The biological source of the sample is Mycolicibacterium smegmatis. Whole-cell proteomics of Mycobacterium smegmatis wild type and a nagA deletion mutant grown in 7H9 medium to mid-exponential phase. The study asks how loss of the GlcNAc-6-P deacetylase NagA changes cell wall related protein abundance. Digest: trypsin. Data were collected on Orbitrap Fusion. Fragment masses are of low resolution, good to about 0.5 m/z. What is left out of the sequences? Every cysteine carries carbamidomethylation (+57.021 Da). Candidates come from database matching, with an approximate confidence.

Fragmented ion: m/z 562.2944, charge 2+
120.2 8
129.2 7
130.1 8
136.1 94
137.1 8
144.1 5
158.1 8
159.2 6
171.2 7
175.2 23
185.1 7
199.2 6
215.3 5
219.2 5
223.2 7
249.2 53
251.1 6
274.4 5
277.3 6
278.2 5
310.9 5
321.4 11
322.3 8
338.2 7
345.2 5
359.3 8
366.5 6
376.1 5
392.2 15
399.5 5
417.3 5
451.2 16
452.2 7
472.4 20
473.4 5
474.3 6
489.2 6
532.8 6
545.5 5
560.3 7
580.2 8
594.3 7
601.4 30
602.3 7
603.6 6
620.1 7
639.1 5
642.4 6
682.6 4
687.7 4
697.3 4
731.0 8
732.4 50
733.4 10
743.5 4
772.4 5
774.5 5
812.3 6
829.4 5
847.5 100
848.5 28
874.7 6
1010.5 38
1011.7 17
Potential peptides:
  IYDMELALR	very high
Modified residues: none | Monoisotopic mass: 1122.5743 Da | Bonds covered: 7 of 8 | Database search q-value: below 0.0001 | Residues whose order the peaks leave open: A7-L8
Ion assignments: 136.1 is immonium Y | 158.1 is y1-NH3 | 175.2 is y1 | 249.2 is a2 | 277.3 is b2 | 359.3 is y3 | 392.2 is b3 | 472.4 is y4 | 473.4 is y4+i | 601.4 is y5 | 602.3 is y5+i | 732.4 is y6 | 733.4 is y6+i | 829.4 is y7-H2O | 847.5 is y7 | 848.5 is y7+i | 1010.5 is y8 | 1011.7 is y8+i